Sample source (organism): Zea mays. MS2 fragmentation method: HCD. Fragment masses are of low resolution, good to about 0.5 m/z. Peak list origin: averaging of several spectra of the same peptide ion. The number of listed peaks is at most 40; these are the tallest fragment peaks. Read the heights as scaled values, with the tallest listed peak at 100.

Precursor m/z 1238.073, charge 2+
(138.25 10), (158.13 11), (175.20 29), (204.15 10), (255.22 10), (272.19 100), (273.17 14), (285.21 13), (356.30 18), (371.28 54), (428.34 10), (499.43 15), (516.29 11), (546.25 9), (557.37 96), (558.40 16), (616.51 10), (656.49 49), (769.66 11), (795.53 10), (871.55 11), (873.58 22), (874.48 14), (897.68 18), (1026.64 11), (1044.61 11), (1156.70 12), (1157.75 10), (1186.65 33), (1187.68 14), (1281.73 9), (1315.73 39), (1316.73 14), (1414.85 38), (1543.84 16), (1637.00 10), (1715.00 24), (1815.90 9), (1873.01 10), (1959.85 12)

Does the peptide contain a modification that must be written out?
Yes, list carbamidomethylation on C5 and carbamidomethylation on C14.

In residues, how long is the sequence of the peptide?
22 residues in total.

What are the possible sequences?
GLNAC(+57.02)SGTGNEVEC(+57.02)EQLVWVPR [secure, 99%]

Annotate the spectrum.
272.19 -> y2, 557.37 -> y4, 371.28 -> y3, 656.49 -> y5, 1315.73 -> y10, 1414.85 -> y11, 1186.65 -> y9, 175.20 -> y1, 1715.00 -> y14, 356.30 -> b4, 897.68 -> y7, 558.40 -> y4 isotope, 1543.84 -> y12, 1316.73 -> y10 isotope, 1187.68 -> y9 isotope, 285.21 -> b3, 1959.85 -> y17, 769.66 -> y6, 516.29 -> b5, 158.13 -> y1-NH3, 1026.64 -> y8, 255.22 -> y2-NH3, 1873.01 -> y16, 1815.90 -> y15

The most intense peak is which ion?
That peak, m/z 272.19, is y2: the last 2 residues (PR), charge 1+.

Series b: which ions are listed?
b3, b4 and b5.

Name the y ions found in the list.
y1, y2, y3, y4, y5, y6, y7, y8, y9, y10, y11, y12, y14, y15, y16 and y17.